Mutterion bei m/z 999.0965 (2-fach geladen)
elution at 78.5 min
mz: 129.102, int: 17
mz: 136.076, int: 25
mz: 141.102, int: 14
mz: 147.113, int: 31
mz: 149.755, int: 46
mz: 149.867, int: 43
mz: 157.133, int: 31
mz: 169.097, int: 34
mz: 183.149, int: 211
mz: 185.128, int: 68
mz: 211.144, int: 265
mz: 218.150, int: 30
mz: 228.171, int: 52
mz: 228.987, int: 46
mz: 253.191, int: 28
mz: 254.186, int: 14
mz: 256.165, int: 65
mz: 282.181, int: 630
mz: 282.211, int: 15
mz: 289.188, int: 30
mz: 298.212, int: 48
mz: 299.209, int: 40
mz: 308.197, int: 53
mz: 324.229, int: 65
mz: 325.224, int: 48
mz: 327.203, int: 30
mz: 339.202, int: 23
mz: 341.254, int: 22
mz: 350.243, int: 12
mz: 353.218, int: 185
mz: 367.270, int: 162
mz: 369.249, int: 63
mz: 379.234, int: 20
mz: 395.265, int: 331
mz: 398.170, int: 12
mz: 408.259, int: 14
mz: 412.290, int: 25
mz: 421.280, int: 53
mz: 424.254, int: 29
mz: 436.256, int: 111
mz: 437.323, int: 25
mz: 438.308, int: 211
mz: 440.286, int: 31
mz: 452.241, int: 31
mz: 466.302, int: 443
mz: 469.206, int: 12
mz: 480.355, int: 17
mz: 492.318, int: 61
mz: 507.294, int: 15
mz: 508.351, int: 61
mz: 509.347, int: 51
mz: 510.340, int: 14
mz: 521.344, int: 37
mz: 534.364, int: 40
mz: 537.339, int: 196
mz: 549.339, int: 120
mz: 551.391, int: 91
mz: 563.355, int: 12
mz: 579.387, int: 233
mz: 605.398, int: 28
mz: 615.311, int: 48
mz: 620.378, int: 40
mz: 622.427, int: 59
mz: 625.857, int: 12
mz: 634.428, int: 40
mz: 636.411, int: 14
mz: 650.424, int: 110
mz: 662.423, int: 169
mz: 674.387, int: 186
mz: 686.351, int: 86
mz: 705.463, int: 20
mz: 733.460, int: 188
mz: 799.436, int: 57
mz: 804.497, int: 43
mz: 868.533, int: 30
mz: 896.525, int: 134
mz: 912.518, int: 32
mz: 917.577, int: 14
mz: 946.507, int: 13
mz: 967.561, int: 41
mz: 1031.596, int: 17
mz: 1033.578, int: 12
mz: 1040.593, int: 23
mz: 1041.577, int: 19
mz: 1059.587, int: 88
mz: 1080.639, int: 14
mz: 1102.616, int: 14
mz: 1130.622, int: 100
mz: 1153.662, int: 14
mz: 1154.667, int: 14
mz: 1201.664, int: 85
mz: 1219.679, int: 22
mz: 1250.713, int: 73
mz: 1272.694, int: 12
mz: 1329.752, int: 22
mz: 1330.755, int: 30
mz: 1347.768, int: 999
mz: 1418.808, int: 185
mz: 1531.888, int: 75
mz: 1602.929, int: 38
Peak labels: y1 (147.113), y2 (218.150), y3 (289.188), y5 (615.311), y6 (686.351), y7 (799.436), y8 (912.518), y10 (1153.662), y11 (1250.713), y11^2 (625.857), y12 (1347.768), y12^2 (674.387), y13 (1418.808), y14 (1531.888), y15 (1602.929), b2 (185.128), b3 (282.181), b4 (395.265), b5 (466.302), b6 (579.387), b7 (650.424), y1-18 (129.102), a2 (157.133), a3 (254.186), a4 (367.270), a5 (438.308), a6 (551.391), a7 (622.427), AP-28 internal (141.102), AP internal (169.097), PL-28 internal (183.149), PL internal (211.144), ALA internal (256.165), LAL internal (298.212), PPL internal (308.197), PLQ internal (339.202), APLA internal (353.218), LALA internal (369.249), LAPP internal (379.234), AYY internal (398.170), PPLQ internal (436.256), AYYA internal (469.206), PPLQL internal (549.339), PLALAP internal (563.355), PLQLIA internal (636.411), PPLQLI internal (662.423), imm(Y) (136.076), y10+i (1154.667)
Rank 1: LAPLALAPPLQLIAYYAAK
Certainty: 99%
Molecular formula: C98H157N21O23
Matched intensity: 72%
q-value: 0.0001
Precursor neutral mass: 1996.178 Da

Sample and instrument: The sample: organism: Metallosphaera javensis; material: whole cells; treatment: none (host monoculture). Enzymatic digestion was performed using trypsin. For these measurements the instrument was Orbitrap Exploris 480 and fragmentation was done by HCD.